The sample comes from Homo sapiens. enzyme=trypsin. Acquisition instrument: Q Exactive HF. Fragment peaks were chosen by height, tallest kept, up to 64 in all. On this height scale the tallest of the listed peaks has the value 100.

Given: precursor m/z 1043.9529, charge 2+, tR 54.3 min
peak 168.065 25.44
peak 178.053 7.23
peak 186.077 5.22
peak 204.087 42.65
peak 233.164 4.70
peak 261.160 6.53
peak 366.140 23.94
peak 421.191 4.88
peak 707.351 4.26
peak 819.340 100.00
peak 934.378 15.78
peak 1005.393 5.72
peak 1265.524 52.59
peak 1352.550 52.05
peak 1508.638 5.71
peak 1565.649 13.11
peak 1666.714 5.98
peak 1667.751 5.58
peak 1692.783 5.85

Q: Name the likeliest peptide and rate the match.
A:
* FLC(+57.02)TGGVSPYADPNTC(+57.02)RGD: confident, 99%

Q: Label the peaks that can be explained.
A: {"233.164": "a2", "261.160": "b2", "421.191": "b3", "819.340": "y7", "934.378": "y8", "1005.393": "y9", "1265.524": "y11", "1352.550": "y12", "1508.638": "y14", "1565.649": "y15", "1666.714": "y16"}

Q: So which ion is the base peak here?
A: For m/z 819.340, the assignment is y7: the last 7 residues (PNTCRGD), charge 1+.

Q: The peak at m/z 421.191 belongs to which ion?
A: Peak m/z 421.191 -> b3: the first 3 residues (FLC), charge 1+.